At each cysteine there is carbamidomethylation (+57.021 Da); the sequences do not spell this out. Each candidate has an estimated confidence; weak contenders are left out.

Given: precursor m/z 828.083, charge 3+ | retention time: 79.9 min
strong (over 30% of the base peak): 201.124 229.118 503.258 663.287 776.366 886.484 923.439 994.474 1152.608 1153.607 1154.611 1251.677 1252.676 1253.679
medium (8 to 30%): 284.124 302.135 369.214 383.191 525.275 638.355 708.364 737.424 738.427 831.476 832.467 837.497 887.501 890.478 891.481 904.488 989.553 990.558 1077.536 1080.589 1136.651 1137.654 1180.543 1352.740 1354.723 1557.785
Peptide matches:
1. EWGPGLPSQAQDGAVVTATRQASR, probability 35%
Observed mass: 2481.227 Da
Ions assigned: y8 (890.478), y9 (989.553), y9 isotope (990.558)

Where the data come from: The sample was taken from Homo sapiens. The sample: material: depleted plasma; treatment: adalimumab; clinical group: axial spondyloarthritis, non-responder. Digestion: trypsin. Instrument: Q Exactive HF.